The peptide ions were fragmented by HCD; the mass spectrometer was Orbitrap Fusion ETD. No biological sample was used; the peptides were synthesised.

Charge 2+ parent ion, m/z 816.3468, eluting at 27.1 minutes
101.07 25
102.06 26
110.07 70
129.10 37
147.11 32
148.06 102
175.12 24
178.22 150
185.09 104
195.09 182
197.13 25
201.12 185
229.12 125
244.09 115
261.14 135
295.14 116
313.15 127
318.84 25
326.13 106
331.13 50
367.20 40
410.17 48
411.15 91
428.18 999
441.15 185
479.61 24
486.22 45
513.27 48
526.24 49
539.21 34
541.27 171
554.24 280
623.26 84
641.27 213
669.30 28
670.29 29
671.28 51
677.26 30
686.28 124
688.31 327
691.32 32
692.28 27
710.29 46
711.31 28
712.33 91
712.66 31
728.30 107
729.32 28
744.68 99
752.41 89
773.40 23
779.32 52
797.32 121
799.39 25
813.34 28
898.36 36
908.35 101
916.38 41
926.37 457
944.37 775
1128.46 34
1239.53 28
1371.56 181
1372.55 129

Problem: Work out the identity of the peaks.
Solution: 101.07 = imm(Q); 102.06 = imm(E); 110.07 = imm(H); 148.06 = y1; 185.09 = internal-PS; 195.09 = b2; 201.12 = internal-LS; 229.12 = internal-DL; 244.09 = internal-QD; 261.14 = y2; 295.14 = internal-PSQ-H2O; 313.15 = internal-PSQ; 326.13 = b3; 331.13 = internal-SQD; 428.18 = internal-PSQD; 441.15 = b4; 486.22 = y4-H2O; 526.24 = a5; 541.27 = internal-PSQDI; 554.24 = b5; 623.26 = b6-H2O; 641.27 = b6; 671.28 = y6-NH3; 677.26 = b13-H2O++; 686.28 = b13++; 688.31 = y6; 710.29 = b7-H2O; 728.30 = b7; 729.32 = b7 isotope; 779.32 = y14-NH3++; 797.32 = b8-H2O; 916.38 = a9; 926.37 = b9-H2O; 944.37 = b9; 1128.46 = b11

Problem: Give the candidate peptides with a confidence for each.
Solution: GHMDLSSSEPSQDIE (0.99)

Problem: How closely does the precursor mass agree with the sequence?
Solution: Since the calculated m/z is 816.3463, the error works out to +0.6 ppm.

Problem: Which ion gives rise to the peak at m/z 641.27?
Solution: At m/z 641.27: b6, corresponding to the first 6 residues (GHMDLS), charge 1+.

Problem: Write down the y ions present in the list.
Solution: y1, y2 and y6.